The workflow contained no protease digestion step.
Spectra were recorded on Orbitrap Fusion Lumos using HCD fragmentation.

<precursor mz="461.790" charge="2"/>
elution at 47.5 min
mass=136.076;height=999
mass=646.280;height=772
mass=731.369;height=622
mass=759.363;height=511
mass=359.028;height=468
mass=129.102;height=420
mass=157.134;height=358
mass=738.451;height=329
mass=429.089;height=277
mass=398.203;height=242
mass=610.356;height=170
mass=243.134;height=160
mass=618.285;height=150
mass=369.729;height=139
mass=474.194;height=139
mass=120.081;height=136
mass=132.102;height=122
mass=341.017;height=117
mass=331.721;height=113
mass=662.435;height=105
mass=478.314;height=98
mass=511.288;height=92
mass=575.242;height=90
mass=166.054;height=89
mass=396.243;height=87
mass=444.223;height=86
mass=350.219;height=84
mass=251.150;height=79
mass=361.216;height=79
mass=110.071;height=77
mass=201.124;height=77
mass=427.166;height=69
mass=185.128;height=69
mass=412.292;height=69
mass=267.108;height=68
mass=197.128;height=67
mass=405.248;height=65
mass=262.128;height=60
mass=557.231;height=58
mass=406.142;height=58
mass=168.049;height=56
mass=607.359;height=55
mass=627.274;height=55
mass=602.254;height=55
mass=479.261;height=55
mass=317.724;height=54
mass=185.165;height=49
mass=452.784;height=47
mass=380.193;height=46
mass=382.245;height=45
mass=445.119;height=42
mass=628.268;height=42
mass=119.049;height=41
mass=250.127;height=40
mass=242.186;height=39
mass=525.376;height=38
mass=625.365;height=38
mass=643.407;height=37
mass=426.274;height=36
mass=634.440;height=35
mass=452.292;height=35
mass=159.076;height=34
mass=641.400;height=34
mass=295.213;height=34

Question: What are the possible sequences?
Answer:
1. ALKVIHEL, almost certain

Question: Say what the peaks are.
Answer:
ion	m/z
y1	132.102
y3	398.203
y4	511.288
y5	610.356
y6	738.451
y6++	369.729
y7++	426.274
b2	185.128
b4	412.292
b5	525.376
b6	662.435
b6++	331.721
b7++	396.243
y2-H2O	243.134
y3-H2O	380.193
y6-NH3++	361.216
b3-H2O	295.213
a2	157.134
a6	634.440
parent-H2O++	452.784
int VIH	350.219
int KVIH	478.314
int VIHE	479.261
imm. H	110.071

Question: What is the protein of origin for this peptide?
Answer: DNA topoisomerase 2-beta (TOP2B, Q02880), residues 306 to 313.

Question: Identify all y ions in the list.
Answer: y1, y3, y4, y5, y6 and y7.

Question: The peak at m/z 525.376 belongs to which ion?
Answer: The signal at m/z 525.376 corresponds to b5, namely the first 5 residues (ALKVI), charge 1+.